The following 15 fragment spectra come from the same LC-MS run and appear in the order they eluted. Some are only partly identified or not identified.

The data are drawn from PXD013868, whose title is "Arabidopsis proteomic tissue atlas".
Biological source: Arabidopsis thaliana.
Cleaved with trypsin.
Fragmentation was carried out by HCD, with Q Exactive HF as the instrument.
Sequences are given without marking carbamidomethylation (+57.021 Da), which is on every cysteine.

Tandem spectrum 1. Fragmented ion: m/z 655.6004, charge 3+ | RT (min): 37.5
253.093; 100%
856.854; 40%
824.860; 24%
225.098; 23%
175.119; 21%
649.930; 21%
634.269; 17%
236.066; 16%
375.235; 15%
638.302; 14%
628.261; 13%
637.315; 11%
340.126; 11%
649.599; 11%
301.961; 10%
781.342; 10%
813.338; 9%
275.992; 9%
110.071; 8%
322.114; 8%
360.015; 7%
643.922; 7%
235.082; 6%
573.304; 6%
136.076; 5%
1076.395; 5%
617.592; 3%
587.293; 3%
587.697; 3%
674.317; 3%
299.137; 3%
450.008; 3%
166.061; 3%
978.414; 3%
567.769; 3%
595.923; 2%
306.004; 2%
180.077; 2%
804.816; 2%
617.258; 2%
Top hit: DHSCW(+15.99)ERPEDM(+15.99)DTVR
Estimated probability: 40%
Other possibilities: other, probability 60%
Peak labels:
253.093; 100% b2+
856.854; 40% y13++
824.860; 24% y13-CH4SO++
225.098; 23% a2+
175.119; 21% y1+
649.930; 21% parent-NH3+++
634.269; 17% parent-CH4SO+++
236.066; 16% ?
375.235; 15% y3+
638.302; 14% ?
628.261; 13% ?
637.315; 11% ?
340.126; 11% b3+
649.599; 11% parent-H2O+++
301.961; 10% ?
781.342; 10% y12-CH4SO++
813.338; 9% y12++
275.992; 9% ?
110.071; 8% imm. H
322.114; 8% b3-H2O+
360.015; 7% ?
643.922; 7% ?
235.082; 6% b2-H2O+
573.304; 6% ?
136.076; 5% ?
1076.395; 5% ?
617.592; 3% y14+++ 13C
587.293; 3% ?
587.697; 3% ?
674.317; 3% ?
299.137; 3% ?
450.008; 3% ?
166.061; 3% ?
978.414; 3% y8+
567.769; 3% y9++
595.923; 2% ?
306.004; 2% ?
180.077; 2% ?
804.816; 2% ?
617.258; 2% y14+++

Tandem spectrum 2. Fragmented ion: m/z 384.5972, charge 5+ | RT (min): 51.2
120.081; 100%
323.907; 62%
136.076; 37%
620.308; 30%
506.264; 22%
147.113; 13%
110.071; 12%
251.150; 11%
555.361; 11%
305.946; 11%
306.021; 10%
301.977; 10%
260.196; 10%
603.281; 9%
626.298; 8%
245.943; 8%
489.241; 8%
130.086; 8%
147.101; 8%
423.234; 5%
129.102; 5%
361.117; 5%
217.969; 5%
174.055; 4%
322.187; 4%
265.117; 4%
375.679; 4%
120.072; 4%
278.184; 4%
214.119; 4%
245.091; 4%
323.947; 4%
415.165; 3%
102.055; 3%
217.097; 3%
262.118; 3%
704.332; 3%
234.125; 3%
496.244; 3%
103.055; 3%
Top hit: LHATIYEVDHLHAEGGR as its M+1 isotope
Estimated probability: 85%
Other possibilities: other, probability 15%
PTMs: none | Matched intensity: 20% | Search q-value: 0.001
Peak labels:
120.081; 100% ?
323.907; 62% ?
136.076; 37% imm. Y
620.308; 30% ?
506.264; 22% ?
147.113; 13% ?
110.071; 12% imm. H
251.150; 11% b2+
555.361; 11% ?
305.946; 11% ?
306.021; 10% ?
301.977; 10% ?
260.196; 10% ?
603.281; 9% ?
626.298; 8% y6+
245.943; 8% ?
489.241; 8% y5+
130.086; 8% ?
147.101; 8% ?
423.234; 5% b4+
129.102; 5% ?
361.117; 5% ?
217.969; 5% ?
174.055; 4% ?
322.187; 4% b3+
265.117; 4% ?
375.679; 4% ?
120.072; 4% ?
278.184; 4% ?
214.119; 4% ?
245.091; 4% ?
323.947; 4% ?
415.165; 3% ?
102.055; 3% imm. E
217.097; 3% ?
262.118; 3% ?
704.332; 3% ?
234.125; 3% ?
496.244; 3% y9++
103.055; 3% ?

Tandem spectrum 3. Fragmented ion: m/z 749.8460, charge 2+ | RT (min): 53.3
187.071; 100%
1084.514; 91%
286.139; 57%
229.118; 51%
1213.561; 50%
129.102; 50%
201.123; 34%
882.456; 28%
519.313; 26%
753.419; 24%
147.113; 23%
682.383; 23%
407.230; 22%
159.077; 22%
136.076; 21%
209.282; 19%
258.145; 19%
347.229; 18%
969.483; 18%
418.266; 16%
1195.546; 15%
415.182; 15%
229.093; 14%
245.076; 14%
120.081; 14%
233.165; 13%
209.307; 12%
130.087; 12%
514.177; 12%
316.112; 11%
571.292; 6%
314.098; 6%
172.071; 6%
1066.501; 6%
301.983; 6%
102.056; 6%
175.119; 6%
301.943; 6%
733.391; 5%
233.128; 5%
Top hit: GEVEN(+0.98)SEAYTASLK
Estimated probability: 99%
Other possibilities: -
PTMs: deamidation on N5 | Matched intensity: 82% | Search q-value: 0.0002
Peak labels:
187.071; 100% b2+
1084.514; 91% y10+
286.139; 57% b3+
229.118; 51% int EV
1213.561; 50% y11+
129.102; 50% y1-H2O+
201.123; 34% int SL
882.456; 28% y8+
519.313; 26% y5+
753.419; 24% y7+
147.113; 23% y1+
682.383; 23% y6+
407.230; 22% ?
159.077; 22% a2+
136.076; 21% imm. Y
209.282; 19% ?
258.145; 19% a3+
347.229; 18% y3+
969.483; 18% y9+
418.266; 16% y4+
1195.546; 15% y11-H2O+
415.182; 15% b4+
229.093; 14% ?
245.076; 14% int EN(+0.98)
120.081; 14% ?
233.165; 13% ?
209.307; 12% ?
130.087; 12% y1-NH3+
514.177; 12% ?
316.112; 11% ?
571.292; 6% ?
314.098; 6% ?
172.071; 6% ?
1066.501; 6% y10-H2O+
301.983; 6% ?
102.056; 6% imm. E
175.119; 6% ?
301.943; 6% ?
733.391; 5% ?
233.128; 5% ?

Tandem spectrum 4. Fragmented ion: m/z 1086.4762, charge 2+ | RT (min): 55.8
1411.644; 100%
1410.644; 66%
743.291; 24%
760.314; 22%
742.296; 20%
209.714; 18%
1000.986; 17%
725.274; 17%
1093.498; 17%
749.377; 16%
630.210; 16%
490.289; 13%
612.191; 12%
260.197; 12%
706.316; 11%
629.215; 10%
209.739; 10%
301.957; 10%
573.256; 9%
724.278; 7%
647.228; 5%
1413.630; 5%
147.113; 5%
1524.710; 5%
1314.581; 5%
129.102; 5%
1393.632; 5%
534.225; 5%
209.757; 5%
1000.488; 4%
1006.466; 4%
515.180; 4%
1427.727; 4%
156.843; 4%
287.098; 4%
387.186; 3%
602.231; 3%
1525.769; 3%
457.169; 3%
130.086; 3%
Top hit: GTDSNGDLPGYSEQGSDTEIK as its M+2 isotope
Estimated probability: 85%
Other possibilities: GTDSNGDLPGYSEQ(+0.98)GSDTEIK as its M+1 isotope, probability 5%
The extra dalton could be deamidation or an isotope peak.
PTMs: none | Matched intensity: 69% | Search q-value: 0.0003
Peak labels (best match):
1411.644; 100% y13+ 13C
1410.644; 66% y13+
743.291; 24% b8-NH3+
760.314; 22% b8+
742.296; 20% b8-H2O+
209.714; 18% ?
1000.986; 17% ?
725.274; 17% ?
1093.498; 17% y10+
749.377; 16% y7+
630.210; 16% b7-NH3+
490.289; 13% y4+
612.191; 12% ?
260.197; 12% y2+
706.316; 11% ?
629.215; 10% b7-H2O+
209.739; 10% ?
301.957; 10% ?
573.256; 9% ?
724.278; 7% ?
647.228; 5% b7+
1413.630; 5% ?
147.113; 5% y1+
1524.710; 5% ?
1314.581; 5% ?
129.102; 5% y1-H2O+
1393.632; 5% y13-NH3+
534.225; 5% ?
209.757; 5% ?
1000.488; 4% ?
1006.466; 4% y9+
515.180; 4% b6-NH3+
1427.727; 4% ?
156.843; 4% ?
287.098; 4% int NGD
387.186; 3% ?
602.231; 3% ?
1525.769; 3% ?
457.169; 3% b5-H2O+
130.086; 3% y1-NH3+

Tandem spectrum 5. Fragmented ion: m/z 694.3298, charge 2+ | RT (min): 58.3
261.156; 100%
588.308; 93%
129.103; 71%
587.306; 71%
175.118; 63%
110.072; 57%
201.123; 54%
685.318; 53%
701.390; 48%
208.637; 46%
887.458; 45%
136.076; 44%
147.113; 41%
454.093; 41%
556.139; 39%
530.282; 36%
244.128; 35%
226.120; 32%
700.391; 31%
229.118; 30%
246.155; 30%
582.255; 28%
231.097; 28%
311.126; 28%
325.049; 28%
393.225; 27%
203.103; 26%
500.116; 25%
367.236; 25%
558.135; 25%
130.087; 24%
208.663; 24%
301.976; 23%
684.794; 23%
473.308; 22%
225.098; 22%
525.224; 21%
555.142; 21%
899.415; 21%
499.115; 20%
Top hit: EVSHEW(+31.99)DLVNK
Estimated probability: 85%
Other possibilities: other, probability 15%
PTMs: dioxidation on W6 | Matched intensity: 34% | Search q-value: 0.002
Peak labels:
261.156; 100% y2+
588.308; 93% ?
129.103; 71% y1-H2O+
587.306; 71% ?
175.118; 63% ?
110.072; 57% imm. H
201.123; 54% a2+
685.318; 53% parent-H2O++
701.390; 48% ?
208.637; 46% ?
887.458; 45% ?
136.076; 44% ?
147.113; 41% y1+
454.093; 41% ?
556.139; 39% ?
530.282; 36% ?
244.128; 35% y2-NH3+
226.120; 32% ?
700.391; 31% ?
229.118; 30% b2+
246.155; 30% ?
582.255; 28% b5+
231.097; 28% ?
311.126; 28% ?
325.049; 28% ?
393.225; 27% ?
203.103; 26% ?
500.116; 25% ?
367.236; 25% ?
558.135; 25% ?
130.087; 24% y1-NH3+
208.663; 24% ?
301.976; 23% ?
684.794; 23% ?
473.308; 22% y4+
225.098; 22% ?
525.224; 21% ?
555.142; 21% ?
899.415; 21% ?
499.115; 20% ?

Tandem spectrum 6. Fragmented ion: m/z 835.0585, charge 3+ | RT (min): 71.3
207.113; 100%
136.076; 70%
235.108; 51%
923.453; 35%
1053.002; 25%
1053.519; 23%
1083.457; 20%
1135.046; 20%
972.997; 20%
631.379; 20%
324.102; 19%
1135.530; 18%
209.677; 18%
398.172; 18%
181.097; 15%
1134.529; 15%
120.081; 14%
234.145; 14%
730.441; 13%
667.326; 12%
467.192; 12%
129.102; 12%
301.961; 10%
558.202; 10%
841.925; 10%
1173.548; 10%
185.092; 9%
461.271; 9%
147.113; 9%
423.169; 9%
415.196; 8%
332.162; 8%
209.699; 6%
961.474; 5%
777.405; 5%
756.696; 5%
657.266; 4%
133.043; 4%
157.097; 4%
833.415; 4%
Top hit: SFYCVYEQEDKEGHVGINLSK as its M+1 isotope
Estimated probability: 99%
Other possibilities: -
PTMs: only the fixed ones | Matched intensity: 72% | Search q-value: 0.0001
Peak labels:
207.113; 100% a2+
136.076; 70% imm. Y
235.108; 51% b2+
923.453; 35% y16++
1053.002; 25% y18++
1053.519; 23% ?
1083.457; 20% ?
1135.046; 20% ?
972.997; 20% y17++
631.379; 20% y6+
324.102; 19% int YC
1135.530; 18% ?
209.677; 18% ?
398.172; 18% b3+
181.097; 15% ?
1134.529; 15% y19++
120.081; 14% imm. F
234.145; 14% y2+
730.441; 13% y7+
667.326; 12% ?
467.192; 12% ?
129.102; 12% y1-H2O+
301.961; 10% ?
558.202; 10% b4+
841.925; 10% y15++
1173.548; 10% ?
185.092; 9% ?
461.271; 9% y4+
147.113; 9% y1+
423.169; 9% int YCV
415.196; 8% ?
332.162; 8% ?
209.699; 6% ?
961.474; 5% ?
777.405; 5% y14++
756.696; 5% y19+++
657.266; 4% b5+
133.043; 4% imm. C(cam)
157.097; 4% int VG
833.415; 4% y15-NH3++

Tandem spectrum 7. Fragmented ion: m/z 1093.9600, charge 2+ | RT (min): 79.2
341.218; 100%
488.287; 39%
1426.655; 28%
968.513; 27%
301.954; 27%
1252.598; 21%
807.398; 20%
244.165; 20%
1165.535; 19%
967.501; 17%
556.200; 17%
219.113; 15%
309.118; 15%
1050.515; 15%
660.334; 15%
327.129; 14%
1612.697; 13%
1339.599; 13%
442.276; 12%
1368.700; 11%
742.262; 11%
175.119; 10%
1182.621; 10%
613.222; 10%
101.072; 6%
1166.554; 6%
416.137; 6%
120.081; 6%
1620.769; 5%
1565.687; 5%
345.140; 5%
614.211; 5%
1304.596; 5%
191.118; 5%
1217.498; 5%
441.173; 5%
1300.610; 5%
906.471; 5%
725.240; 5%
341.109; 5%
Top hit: ESENDGESSSN(+0.98)GSVFGDFPPK
Estimated probability: 98%
Other possibilities: -
PTMs: deamidation on N11 | Matched intensity: 56% | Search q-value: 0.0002 | Source protein: beta-ketoacyl-[acyl-carrier-protein] synthase III (AXX17_At1g55920, A0A178W1P7) | Taxon: Arabidopsis thaliana
Peak labels:
341.218; 100% y3+
488.287; 39% y4+
1426.655; 28% y14+
968.513; 27% ?
301.954; 27% ?
1252.598; 21% y12+
807.398; 20% y7+
244.165; 20% y2+
1165.535; 19% y11+
967.501; 17% ?
556.200; 17% ?
219.113; 15% ?
309.118; 15% ?
1050.515; 15% y10+
660.334; 15% y6+
327.129; 14% ?
1612.697; 13% y16+
1339.599; 13% y13+
442.276; 12% ?
1368.700; 11% ?
742.262; 11% ?
175.119; 10% ?
1182.621; 10% ?
613.222; 10% ?
101.072; 6% ?
1166.554; 6% ?
416.137; 6% int ENDG
120.081; 6% imm. F
1620.769; 5% ?
1565.687; 5% ?
345.140; 5% ?
614.211; 5% b6-H2O+
1304.596; 5% ?
191.118; 5% ?
1217.498; 5% ?
441.173; 5% ?
1300.610; 5% ?
906.471; 5% y8+
725.240; 5% ?
341.109; 5% ?

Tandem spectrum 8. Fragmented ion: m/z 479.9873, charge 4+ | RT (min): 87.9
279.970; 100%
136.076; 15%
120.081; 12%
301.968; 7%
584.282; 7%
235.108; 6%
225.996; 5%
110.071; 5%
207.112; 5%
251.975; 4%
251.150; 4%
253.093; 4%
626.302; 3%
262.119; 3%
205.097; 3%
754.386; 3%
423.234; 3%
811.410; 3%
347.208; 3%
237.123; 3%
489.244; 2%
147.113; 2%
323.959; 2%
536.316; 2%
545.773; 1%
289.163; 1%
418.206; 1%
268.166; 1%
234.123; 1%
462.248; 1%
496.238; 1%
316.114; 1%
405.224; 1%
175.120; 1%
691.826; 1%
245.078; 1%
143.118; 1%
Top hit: HLTAPYTPQQNGTESGSK as its M+1 isotope
Estimated probability: 25%
Other possibilities: TTSFFFLKSSFDEFGR as its M+1 isotope, probability 15%; other, probability 60%
More than one peptide fits the precursor and some of the fragments.
Peak labels (best match):
279.970; 100% ?
136.076; 15% imm. Y
120.081; 12% ?
301.968; 7% ?
584.282; 7% ?
235.108; 6% ?
225.996; 5% ?
110.071; 5% imm. H
207.112; 5% ?
251.975; 4% ?
251.150; 4% b2+
253.093; 4% ?
626.302; 3% b11++
262.119; 3% ?
205.097; 3% ?
754.386; 3% ?
423.234; 3% b4+
811.410; 3% ?
347.208; 3% ?
237.123; 3% ?
489.244; 2% ?
147.113; 2% y1+
323.959; 2% ?
536.316; 2% ?
545.773; 1% ?
289.163; 1% ?
418.206; 1% ?
268.166; 1% ?
234.123; 1% ?
462.248; 1% ?
496.238; 1% ?
316.114; 1% ?
405.224; 1% b4-H2O+
175.120; 1% ?
691.826; 1% ?
245.078; 1% ?
143.118; 1% ?

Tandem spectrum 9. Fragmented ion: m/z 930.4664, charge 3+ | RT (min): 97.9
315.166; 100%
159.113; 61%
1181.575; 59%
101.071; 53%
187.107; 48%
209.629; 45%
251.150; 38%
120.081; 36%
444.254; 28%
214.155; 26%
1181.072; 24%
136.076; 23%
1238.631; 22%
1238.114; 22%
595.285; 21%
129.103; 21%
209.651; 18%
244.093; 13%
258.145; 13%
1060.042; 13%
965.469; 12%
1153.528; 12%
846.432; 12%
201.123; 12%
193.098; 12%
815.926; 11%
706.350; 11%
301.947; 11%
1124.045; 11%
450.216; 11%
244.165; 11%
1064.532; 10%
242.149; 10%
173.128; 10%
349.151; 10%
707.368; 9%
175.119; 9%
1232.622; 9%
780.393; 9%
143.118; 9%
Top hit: SVQINETTDLN(+0.98)ELVEKEPWLSSEK
Estimated probability: 50%
Other possibilities: SVQIN(+0.98)ETTDLNELVEKEPWLSSEK, probability 25%; SVQINETTDLNELVEKEPWLSSEK as its M+1 isotope, probability 5%; other, probability 20%
Peak labels (best match):
315.166; 100% b3+
159.113; 61% a2+
1181.575; 59% y20++
101.071; 53% imm. Q
187.107; 48% b2+
209.629; 45% ?
251.150; 38% ?
120.081; 36% ?
444.254; 28% ?
214.155; 26% ?
1181.072; 24% ?
136.076; 23% ?
1238.631; 22% ?
1238.114; 22% y21++
595.285; 21% ?
129.103; 21% y1-H2O+
209.651; 18% ?
244.093; 13% ?
258.145; 13% y2-H2O+
1060.042; 13% y18++
965.469; 12% ?
1153.528; 12% ?
846.432; 12% y7+
201.123; 12% ?
193.098; 12% ?
815.926; 11% ?
706.350; 11% ?
301.947; 11% ?
1124.045; 11% ?
450.216; 11% y4+
244.165; 11% ?
1064.532; 10% ?
242.149; 10% ?
173.128; 10% ?
349.151; 10% ?
707.368; 9% ?
175.119; 9% ?
1232.622; 9% y10+
780.393; 9% ?
143.118; 9% ?

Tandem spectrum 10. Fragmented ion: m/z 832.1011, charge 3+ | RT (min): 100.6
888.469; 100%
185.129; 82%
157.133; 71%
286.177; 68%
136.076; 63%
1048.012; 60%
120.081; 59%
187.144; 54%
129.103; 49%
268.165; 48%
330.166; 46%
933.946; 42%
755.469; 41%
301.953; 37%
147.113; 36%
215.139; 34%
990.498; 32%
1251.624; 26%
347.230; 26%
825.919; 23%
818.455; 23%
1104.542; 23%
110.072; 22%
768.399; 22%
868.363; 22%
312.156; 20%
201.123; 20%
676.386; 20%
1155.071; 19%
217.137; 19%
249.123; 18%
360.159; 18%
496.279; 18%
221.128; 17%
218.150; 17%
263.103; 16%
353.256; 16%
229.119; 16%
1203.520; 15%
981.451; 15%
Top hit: LATLDLSEN(+0.98)GFSDKIPDTLDSLK as its M+1 isotope
Estimated probability: 90%
Other possibilities: -
PTMs: deamidation on N9 | Matched intensity: 72% | Source protein: Leucine-rich repeat receptor-like protein kinase PEPR1 (PEPR1, Q9SSL9) | Taxon: Arabidopsis thaliana
Peak labels:
888.469; 100% y8+
185.129; 82% b2+
157.133; 71% a2+
286.177; 68% b3+
136.076; 63% ?
1048.012; 60% y19++
120.081; 59% imm. F
187.144; 54% int TL-CO
129.103; 49% y1-H2O+
268.165; 48% b3-H2O+
330.166; 46% int TLD
933.946; 42% y17++
755.469; 41% ?
301.953; 37% ?
147.113; 36% y1+
215.139; 34% int TL
990.498; 32% y18++
1251.624; 26% ?
347.230; 26% y3+
825.919; 23% y15++
818.455; 23% ?
1104.542; 23% y20++
110.072; 22% ?
768.399; 22% y14++
868.363; 22% ?
312.156; 20% int TLD-H2O
201.123; 20% int LS
676.386; 20% y6+
1155.071; 19% y21++
217.137; 19% ?
249.123; 18% ?
360.159; 18% ?
496.279; 18% b5-H2O+
221.128; 17% ?
218.150; 17% ?
263.103; 16% ?
353.256; 16% ?
229.119; 16% int LD
1203.520; 15% ?
981.451; 15% ?

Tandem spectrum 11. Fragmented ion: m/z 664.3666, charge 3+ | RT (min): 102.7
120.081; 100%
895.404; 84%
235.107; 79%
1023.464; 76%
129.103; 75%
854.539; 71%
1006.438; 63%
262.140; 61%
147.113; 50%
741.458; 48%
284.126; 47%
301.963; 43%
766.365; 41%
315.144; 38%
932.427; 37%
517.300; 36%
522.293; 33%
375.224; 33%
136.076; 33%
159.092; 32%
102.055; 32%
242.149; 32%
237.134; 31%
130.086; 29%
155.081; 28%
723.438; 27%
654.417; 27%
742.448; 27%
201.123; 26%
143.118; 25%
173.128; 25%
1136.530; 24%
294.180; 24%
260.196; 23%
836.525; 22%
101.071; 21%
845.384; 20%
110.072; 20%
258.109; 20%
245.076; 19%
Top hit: VKEALLSLLQEDEFIDK as its M+1 isotope
Estimated probability: 99%
Other possibilities: -
PTMs: none | Matched intensity: 66% | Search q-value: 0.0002
Peak labels:
120.081; 100% imm. F
895.404; 84% y7+
235.107; 79% ?
1023.464; 76% y8+
129.103; 75% y1-H2O+
854.539; 71% b8+
1006.438; 63% y8-NH3+
262.140; 61% y2+
147.113; 50% y1+
741.458; 48% b7+
284.126; 47% ?
301.963; 43% ?
766.365; 41% y6+
315.144; 38% ?
932.427; 37% ?
517.300; 36% ?
522.293; 33% y4+
375.224; 33% y3+
136.076; 33% ?
159.092; 32% ?
102.055; 32% imm. E
242.149; 32% int LQ
237.134; 31% ?
130.086; 29% y1-NH3+
155.081; 28% ?
723.438; 27% b7-H2O+
654.417; 27% b6+
742.448; 27% ?
201.123; 26% int LS
143.118; 25% ?
173.128; 25% int LS-CO
1136.530; 24% y9+
294.180; 24% ?
260.196; 23% ?
836.525; 22% b8-H2O+
101.071; 21% imm. Q
845.384; 20% ?
110.072; 20% ?
258.109; 20% int QE
245.076; 19% int ED

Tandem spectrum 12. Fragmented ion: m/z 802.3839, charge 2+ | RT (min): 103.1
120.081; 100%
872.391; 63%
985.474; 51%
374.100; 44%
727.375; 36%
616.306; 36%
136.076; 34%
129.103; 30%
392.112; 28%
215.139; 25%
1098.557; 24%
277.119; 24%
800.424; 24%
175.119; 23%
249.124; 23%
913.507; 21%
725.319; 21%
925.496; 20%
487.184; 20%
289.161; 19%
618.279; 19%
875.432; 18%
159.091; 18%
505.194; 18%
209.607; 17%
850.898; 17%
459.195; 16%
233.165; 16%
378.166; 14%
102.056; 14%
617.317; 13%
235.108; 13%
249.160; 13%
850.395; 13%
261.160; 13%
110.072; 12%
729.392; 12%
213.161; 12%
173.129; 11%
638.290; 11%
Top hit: EDM(+15.99)LLIFSSFDNR as its M+1 isotope
Estimated probability: 99%
Other possibilities: -
PTMs: oxidation on M3 | Matched intensity: 52% | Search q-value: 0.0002
Peak labels:
120.081; 100% imm. F
872.391; 63% y7+
985.474; 51% y8+
374.100; 44% b3-H2O+
727.375; 36% ?
616.306; 36% ?
136.076; 34% ?
129.103; 30% ?
392.112; 28% b3+
215.139; 25% ?
1098.557; 24% y9+
277.119; 24% ?
800.424; 24% ?
175.119; 23% y1+
249.124; 23% ?
913.507; 21% ?
725.319; 21% y6+
925.496; 20% ?
487.184; 20% b4-H2O+
289.161; 19% y2+
618.279; 19% b5+
875.432; 18% ?
159.091; 18% ?
505.194; 18% b4+
209.607; 17% ?
850.898; 17% ?
459.195; 16% ?
233.165; 16% int IF-CO
378.166; 14% ?
102.056; 14% a1+
617.317; 13% ?
235.108; 13% int FS
249.160; 13% ?
850.395; 13% ?
261.160; 13% int IF
110.072; 12% ?
729.392; 12% ?
213.161; 12% ?
173.129; 11% ?
638.290; 11% y5+

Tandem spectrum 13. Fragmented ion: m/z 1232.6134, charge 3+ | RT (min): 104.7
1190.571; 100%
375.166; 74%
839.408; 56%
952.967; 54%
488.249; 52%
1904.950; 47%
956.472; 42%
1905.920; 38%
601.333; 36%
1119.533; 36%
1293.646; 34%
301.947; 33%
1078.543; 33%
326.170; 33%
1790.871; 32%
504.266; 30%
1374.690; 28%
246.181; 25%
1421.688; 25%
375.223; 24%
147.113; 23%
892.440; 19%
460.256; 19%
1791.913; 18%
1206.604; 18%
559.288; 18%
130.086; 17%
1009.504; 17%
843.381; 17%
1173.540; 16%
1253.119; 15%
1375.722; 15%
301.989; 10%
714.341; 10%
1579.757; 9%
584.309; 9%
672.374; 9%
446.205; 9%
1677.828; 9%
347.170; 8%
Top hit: DVQEKNEIYAPYNILPLDSAGASQSVM(+15.99)QLEEVK as its M+1 isotope
Estimated probability: 99%
Other possibilities: -
PTMs: oxidation on M27 | Matched intensity: 82% | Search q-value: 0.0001
Peak labels:
1190.571; 100% b10+
375.166; 74% int PYN
839.408; 56% b14++
952.967; 54% y18++
488.249; 52% int PYNI
1904.950; 47% y18+
956.472; 42% b8+
1905.920; 38% ?
601.333; 36% int PYNIL
1119.533; 36% b9+
1293.646; 34% y11+
301.947; 33% ?
1078.543; 33% y9+
326.170; 33% int PLD
1790.871; 32% b15+
504.266; 30% y4+
1374.690; 28% ?
246.181; 25% y2+
1421.688; 25% y13+
375.223; 24% y3+
147.113; 23% y1+
892.440; 19% y7+
460.256; 19% ?
1791.913; 18% ?
1206.604; 18% y10+
559.288; 18% ?
130.086; 17% y1-NH3+
1009.504; 17% y19++
843.381; 17% b7+
1173.540; 16% b10-NH3+
1253.119; 15% y23++
1375.722; 15% ?
301.989; 10% ?
714.341; 10% b6+
1579.757; 9% y15+
584.309; 9% ?
672.374; 9% ?
446.205; 9% int APYN
1677.828; 9% b14+
347.170; 8% ?

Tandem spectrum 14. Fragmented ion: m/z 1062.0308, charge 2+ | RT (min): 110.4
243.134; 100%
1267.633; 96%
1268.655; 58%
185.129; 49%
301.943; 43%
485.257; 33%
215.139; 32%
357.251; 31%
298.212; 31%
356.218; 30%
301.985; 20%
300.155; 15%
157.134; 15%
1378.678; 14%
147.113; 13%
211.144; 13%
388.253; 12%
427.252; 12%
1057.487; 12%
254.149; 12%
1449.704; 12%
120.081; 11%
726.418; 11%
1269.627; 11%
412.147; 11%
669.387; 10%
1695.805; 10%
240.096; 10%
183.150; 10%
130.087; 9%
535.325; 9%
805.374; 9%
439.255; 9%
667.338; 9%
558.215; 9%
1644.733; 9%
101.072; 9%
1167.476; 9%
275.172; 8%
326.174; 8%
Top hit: AILEGN(+0.98)GAQPIDEFMFLQK as its M+1 isotope
Estimated probability: 90%
Other possibilities: -
PTMs: deamidation on N6 | Matched intensity: 45%
Peak labels:
243.134; 100% ?
1267.633; 96% y10+
1268.655; 58% ?
185.129; 49% b2+
301.943; 43% ?
485.257; 33% ?
215.139; 32% ?
357.251; 31% ?
298.212; 31% b3+
356.218; 30% int ILE
301.985; 20% ?
300.155; 15% int LEG
157.134; 15% a2+
1378.678; 14% y11-NH3+
147.113; 13% y1+
211.144; 13% ?
388.253; 12% y3+
427.252; 12% b4+
1057.487; 12% y8+
254.149; 12% ?
1449.704; 12% y12-NH3+
120.081; 11% imm. F
726.418; 11% ?
1269.627; 11% ?
412.147; 11% ?
669.387; 10% ?
1695.805; 10% y15+
240.096; 10% ?
183.150; 10% ?
130.087; 9% y1-NH3+
535.325; 9% y4+
805.374; 9% ?
439.255; 9% ?
667.338; 9% ?
558.215; 9% ?
1644.733; 9% ?
101.072; 9% imm. Q
1167.476; 9% ?
275.172; 8% y2+
326.174; 8% int PID

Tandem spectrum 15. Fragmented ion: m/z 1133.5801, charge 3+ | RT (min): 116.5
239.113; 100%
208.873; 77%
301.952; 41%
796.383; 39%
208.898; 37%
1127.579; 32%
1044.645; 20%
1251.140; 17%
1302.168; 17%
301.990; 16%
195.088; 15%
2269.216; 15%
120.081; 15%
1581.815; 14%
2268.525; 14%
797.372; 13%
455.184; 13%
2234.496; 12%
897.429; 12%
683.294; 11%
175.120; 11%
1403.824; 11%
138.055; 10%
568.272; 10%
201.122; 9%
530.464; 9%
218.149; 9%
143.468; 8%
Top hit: THSELDLTSQSDVESFFATEKPVYVILAAAK as its M+2 isotope
Estimated probability: 70%
Other possibilities: THSELDLTSQ(+0.98)SDVESFFATEKPVYVILAAAK as its M+1 isotope, probability 20%
The extra dalton could be deamidation or an isotope peak.
Peak labels (best match):
239.113; 100% b2+
208.873; 77% ?
301.952; 41% ?
796.383; 39% b7+
208.898; 37% ?
1127.579; 32% ?
1044.645; 20% y10+
1251.140; 17% ?
1302.168; 17% ?
301.990; 16% ?
195.088; 15% ?
2269.216; 15% ?
120.081; 15% imm. F
1581.815; 14% ?
2268.525; 14% ?
797.372; 13% ?
455.184; 13% b4+
2234.496; 12% ?
897.429; 12% b8+
683.294; 11% b6+
175.120; 11% ?
1403.824; 11% ?
138.055; 10% ?
568.272; 10% b5+
201.122; 9% y2-NH3+
530.464; 9% ?
218.149; 9% y2+
143.468; 8% ?